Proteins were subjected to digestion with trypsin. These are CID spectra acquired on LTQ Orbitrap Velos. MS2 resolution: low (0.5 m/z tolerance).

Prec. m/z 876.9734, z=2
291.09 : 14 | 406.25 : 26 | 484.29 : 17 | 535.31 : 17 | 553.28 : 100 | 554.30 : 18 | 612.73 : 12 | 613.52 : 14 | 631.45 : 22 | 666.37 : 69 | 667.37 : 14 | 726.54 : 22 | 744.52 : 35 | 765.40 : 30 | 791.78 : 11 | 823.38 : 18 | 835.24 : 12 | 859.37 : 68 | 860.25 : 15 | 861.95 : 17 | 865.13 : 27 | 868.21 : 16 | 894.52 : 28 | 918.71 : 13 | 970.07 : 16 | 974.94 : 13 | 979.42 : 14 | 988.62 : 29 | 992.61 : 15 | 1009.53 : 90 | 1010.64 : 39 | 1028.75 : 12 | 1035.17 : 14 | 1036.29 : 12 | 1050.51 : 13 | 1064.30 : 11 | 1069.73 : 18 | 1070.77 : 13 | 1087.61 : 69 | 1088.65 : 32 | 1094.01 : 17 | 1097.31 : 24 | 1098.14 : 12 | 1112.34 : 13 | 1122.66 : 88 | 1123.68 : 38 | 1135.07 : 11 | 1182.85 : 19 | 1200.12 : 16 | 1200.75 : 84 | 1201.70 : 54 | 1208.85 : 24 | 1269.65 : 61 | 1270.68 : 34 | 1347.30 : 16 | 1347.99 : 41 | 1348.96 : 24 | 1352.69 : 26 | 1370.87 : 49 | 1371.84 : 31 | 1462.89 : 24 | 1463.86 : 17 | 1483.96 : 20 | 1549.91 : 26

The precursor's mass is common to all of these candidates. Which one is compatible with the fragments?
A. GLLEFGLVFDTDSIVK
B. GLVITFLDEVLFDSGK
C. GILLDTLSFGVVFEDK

B. In terms of matched b and y ions, the counts are 1 for A, 22 for B and 3 for C.

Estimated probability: 99%
Ion assignments: 291.09 -> y3; 406.25 -> y4; 484.29 -> b5; 535.31 -> y5-H2O; 553.28 -> y5; 554.30 -> y5 iso1; 613.52 -> b6-H2O; 631.45 -> b6; 666.37 -> y6; 667.37 -> y6 iso1; 726.54 -> b7-H2O; 744.52 -> b7; 765.40 -> y7; 868.21 -> precursor-H2O++; 894.52 -> y8; 988.62 -> b9; 1009.53 -> y9; 1010.64 -> y9 iso1; 1069.73 -> b10-H2O; 1070.77 -> b10-H2O iso1; 1087.61 -> b10; 1088.65 -> b10 iso1; 1122.66 -> y10; 1123.68 -> y10 iso1; 1200.75 -> b11; 1201.70 -> b11 iso1; 1269.65 -> y11; 1270.68 -> y11 iso1; 1352.69 -> y12-H2O; 1370.87 -> y12; 1371.84 -> y12 iso1; 1462.89 -> b13; 1463.86 -> b13 iso1; 1483.96 -> y13; 1549.91 -> b14